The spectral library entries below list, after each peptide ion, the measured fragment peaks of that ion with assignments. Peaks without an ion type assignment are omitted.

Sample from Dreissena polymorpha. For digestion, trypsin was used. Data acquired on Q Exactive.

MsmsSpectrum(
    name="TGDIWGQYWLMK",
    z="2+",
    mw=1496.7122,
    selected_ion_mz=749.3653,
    peaks={129.102: (11, "y1-H2O"), 130.086: (8, "y1-NH3"), 131.081: (5, "a2"), 136.075: (7, "imm Y"), 147.113: (13, "y1"), 159.076: (16, "b2"), 159.092: (18, "imm W"), 186.087: (4, "internal GQ"), 201.124: (15, "internal DI-CO"), 229.119: (2, "internal DI"), 256.092: (5, "b3-H2O"), 272.174: (4, "internal IW-CO"), 274.103: (100, "b3"), 278.153: (14, "y2"), 300.170: (6, "internal IW"), 322.154: (2, "internal YW-CO"), 349.150: (7, "internal GQY"), 350.150: (8, "internal YW"), 359.193: (18, "a4"), 369.177: (2, "b4-H2O"), 372.167: (6, "internal WGQ"), 387.187: (5, "b4"), 391.237: (11, "y3"), 463.235: (5, "y7^2"), 535.230: (6, "internal WGQY"), 573.264: (5, "b5"), 577.316: (12, "y4"), 740.381: (9, "y5"), 851.414: (2, "y6-NH3"), 925.461: (33, "y7"), 1111.541: (29, "y8")}
)
Posterior probability: 0.99

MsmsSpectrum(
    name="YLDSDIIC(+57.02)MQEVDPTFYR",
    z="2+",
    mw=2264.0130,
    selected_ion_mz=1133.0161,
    peaks={175.119: (8, "y1"), 201.123: (3, "internal LD-CO"), 203.066: (1, "internal DS"), 229.117: (4, "internal LD"), 249.160: (15, "a2"), 274.121: (2, "internal IC(+57.02)"), 277.155: (12, "b2"), 300.082: (2, "internal DSD-H2O"), 316.149: (7, "internal LDS"), 318.093: (7, "internal DSD"), 338.181: (5, "y2"), 392.182: (9, "b3"), 429.233: (2, "internal SDII"), 431.177: (12, "internal LDSD"), 461.202: (1, "b4-H2O"), 479.213: (4, "b4"), 485.251: (3, "y3"), 576.229: (6, "b5-H2O"), 594.240: (19, "b5"), 665.335: (1, "y5-H2O"), 679.330: (5, "a6"), 683.351: (100, "y5"), 689.319: (4, "b6-H2O"), 707.324: (9, "b6"), 781.351: (2, "y6-NH3"), 798.378: (12, "y6"), 897.447: (8, "y7"), 1026.489: (10, "y8"), 1136.531: (2, "y9-H2O"), 1137.528: (5, "y9-NH3"), 1154.546: (11, "y9"), 1285.587: (15, "y10"), 1427.614: (2, "y11-H2O"), 1445.619: (42, "y11"), 1558.704: (29, "y12"), 1671.785: (7, "y13"), 1786.817: (3, "y14"), 1873.853: (1, "y15"), 1874.871: (2, "y15 M+1"), 1988.857: (3, "y16")}
)
Posterior probability: 0.99

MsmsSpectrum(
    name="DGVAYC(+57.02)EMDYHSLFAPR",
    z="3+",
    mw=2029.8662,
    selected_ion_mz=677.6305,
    peaks={145.061: (11, "a2"), 173.056: (30, "b2"), 175.119: (46, "y1"), 244.129: (43, "a3"), 255.145: (25, "y2-NH3"), 262.085: (17, "internal C(+57.02)E-CO"), 272.124: (92, "b3"), 272.172: (38, "y2"), 290.081: (40, "internal C(+57.02)E"), 301.130: (13, "internal YH"), 324.103: (17, "internal YC(+57.02)"), 343.160: (14, "b4"), 343.209: (35, "y3"), 395.139: (11, "internal AYC(+57.02)"), 414.229: (14, "y7^2"), 421.122: (14, "internal C(+57.02)EM"), 453.145: (15, "internal YC(+57.02)E"), 490.278: (44, "y4"), 536.150: (21, "internal C(+57.02)EMD"), 603.361: (28, "y5"), 618.799: (16, "y10^2"), 683.315: (11, "y11^2"), 683.817: (12, "y11^2 M+1"), 690.393: (100, "y6"), 763.331: (33, "y12^2"), 827.454: (74, "y7"), 844.867: (14, "y13^2"), 990.513: (62, "y8"), 1105.546: (51, "y9"), 1236.580: (46, "y10"), 1365.623: (38, "y11")}
)
Posterior probability: 0.99

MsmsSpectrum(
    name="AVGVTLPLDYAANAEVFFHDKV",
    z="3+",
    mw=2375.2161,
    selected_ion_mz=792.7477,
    peaks={171.113: (59, "b2"), 228.134: (78, "b3"), 240.134: (44, "internal GVT-H2O"), 246.181: (16, "y2"), 258.145: (46, "internal GVT"), 326.171: (100, "internal PLD"), 350.132: (10, "internal DYA"), 361.206: (13, "y3"), 381.188: (11, "internal HDK"), 489.232: (17, "internal PLDY"), 498.268: (44, "y4"), 523.324: (12, "b6-H2O"), 560.269: (24, "internal PLDYA"), 631.308: (14, "internal PLDYAA"), 645.337: (26, "y5"), 774.386: (13, "y6-H2O"), 775.378: (17, "y6-NH3"), 891.470: (19, "y7"), 918.450: (25, "y16^2"), 1020.513: (17, "y8"), 1091.555: (27, "y9"), 1205.597: (32, "y10"), 1259.607: (11, "y11-NH3"), 1276.637: (46, "y11"), 1347.674: (38, "y12"), 1510.717: (25, "y13"), 1625.763: (22, "y14"), 1835.896: (27, "y16")}
)
Posterior probability: 0.99

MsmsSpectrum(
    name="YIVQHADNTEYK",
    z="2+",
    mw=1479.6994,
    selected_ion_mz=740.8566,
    peaks={102.055: (8, "imm E"), 110.072: (44, "imm H"), 129.102: (72, "y1-H2O"), 130.087: (13, "y1-NH3"), 136.075: (67, "imm Y"), 147.112: (39, "y1"), 228.134: (6, "internal VQ"), 249.159: (100, "a2"), 277.154: (61, "b2"), 310.177: (37, "y2"), 544.247: (8, "y9-H2O^2"), 602.783: (7, "y10^2"), 654.315: (8, "y5"), 769.334: (11, "y6"), 840.372: (35, "y7"), 977.435: (42, "y8"), 1087.490: (9, "y9-H2O"), 1088.458: (10, "y9-NH3"), 1171.527: (8, "b10"), 1204.555: (12, "y10")}
)
Posterior probability: 0.99